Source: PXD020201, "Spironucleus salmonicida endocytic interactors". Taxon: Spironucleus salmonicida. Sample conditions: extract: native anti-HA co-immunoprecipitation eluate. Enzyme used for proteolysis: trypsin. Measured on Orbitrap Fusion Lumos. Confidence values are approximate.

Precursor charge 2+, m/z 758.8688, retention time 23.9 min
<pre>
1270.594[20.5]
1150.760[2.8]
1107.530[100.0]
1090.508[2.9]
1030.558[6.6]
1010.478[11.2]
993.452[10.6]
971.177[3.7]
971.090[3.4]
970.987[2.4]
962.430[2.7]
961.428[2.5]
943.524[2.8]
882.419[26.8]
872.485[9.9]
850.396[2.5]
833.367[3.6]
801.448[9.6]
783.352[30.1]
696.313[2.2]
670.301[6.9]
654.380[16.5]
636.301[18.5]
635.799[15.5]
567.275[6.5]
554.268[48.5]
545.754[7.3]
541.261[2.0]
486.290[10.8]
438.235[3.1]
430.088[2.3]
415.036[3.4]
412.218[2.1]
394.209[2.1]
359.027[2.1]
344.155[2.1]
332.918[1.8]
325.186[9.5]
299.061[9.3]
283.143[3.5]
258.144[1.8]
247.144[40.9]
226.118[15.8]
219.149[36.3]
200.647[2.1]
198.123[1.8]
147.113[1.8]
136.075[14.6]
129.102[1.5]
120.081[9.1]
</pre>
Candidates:
* VFYPQVSEEYQK	0.99
Modifications: none; Elemental formula: C71H101N15O22; Theoretical neutral mass: 1515.7246 Da; Precursor mass error: -1.0 ppm; Cleavages seen: 9 of 11; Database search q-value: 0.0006; Taxon: Spironucleus salmonicida; Precursor neutral mass: 1515.723 Da; Residues whose order the peaks leave open: V1-F2, Y10-Q11
Ion assignments:
imm F 120.081
y1-H2O 129.102
imm Y 136.075
y1 147.113
int. PQ-CO 198.123
a2 219.149
int. PQ 226.118
b2 247.144
y2-NH3 258.144
int. PQV 325.186
int. PQVS 412.218
y3 438.235
int. PQVSE 541.261
y9-NH3(2+) 545.754
y9(2+) 554.268
y4 567.275
y10(2+) 635.799
y10(2+) isotope 636.301
int. PQVSEE 670.301
y5 696.313
y6 783.352
y7 882.419
y8-NH3 993.452
y8 1010.478
y9-NH3 1090.508
y9 1107.530
y10 1270.594